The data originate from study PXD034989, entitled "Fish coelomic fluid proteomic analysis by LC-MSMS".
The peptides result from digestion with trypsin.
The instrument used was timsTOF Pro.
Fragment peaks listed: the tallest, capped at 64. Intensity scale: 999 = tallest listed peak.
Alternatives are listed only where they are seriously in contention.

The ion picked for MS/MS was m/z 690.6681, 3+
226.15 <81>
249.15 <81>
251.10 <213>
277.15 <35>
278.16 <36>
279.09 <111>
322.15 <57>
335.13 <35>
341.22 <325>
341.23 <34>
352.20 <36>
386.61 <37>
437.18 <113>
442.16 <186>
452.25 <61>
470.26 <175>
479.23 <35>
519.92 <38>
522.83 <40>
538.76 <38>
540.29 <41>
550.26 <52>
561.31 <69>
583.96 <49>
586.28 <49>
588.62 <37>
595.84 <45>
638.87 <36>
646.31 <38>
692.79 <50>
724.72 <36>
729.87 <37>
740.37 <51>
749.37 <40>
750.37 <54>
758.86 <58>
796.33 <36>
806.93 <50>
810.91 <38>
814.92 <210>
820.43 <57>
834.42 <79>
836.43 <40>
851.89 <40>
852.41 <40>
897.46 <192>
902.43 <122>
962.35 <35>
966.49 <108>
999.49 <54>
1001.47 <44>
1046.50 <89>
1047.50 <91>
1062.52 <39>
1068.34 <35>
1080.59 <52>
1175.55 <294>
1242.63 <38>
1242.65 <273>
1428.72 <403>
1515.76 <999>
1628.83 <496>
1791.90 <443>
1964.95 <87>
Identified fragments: y3 +PPK = 341.22; y4 +E = 470.26; y8 = 966.49; y9++ +L = 540.29; y10 +Y = 1242.65; y11 +W = 1428.72; y12 +S = 1515.76; y13 +I = 1628.83; y13++ = 814.92; y14 +Y = 1791.90; b2 +DY = 279.09; b3 +Y = 442.16; y2-H2O = 226.15; y4-H2O = 452.25; y7-H2O = 820.43; y12-H2O++ = 749.37; a2 = 251.10; internal YI = 277.15; internal SWY = 437.18; internal YISW = 550.26; internal YLQR = 561.31
Leading candidate: DYYISWYLQRPDEPPK
Confidence: high
Close rivals: none found
PTMs: none; Explained intensity: 64%; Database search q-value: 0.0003; From protein: Ig-like domain-containing protein (A0A8C1GBV2); Protein positions: 55-70; Observed mass: 2068.982 Da; Order not fixed by the main ion series: D1-Y2, Q9-D12, P14-K16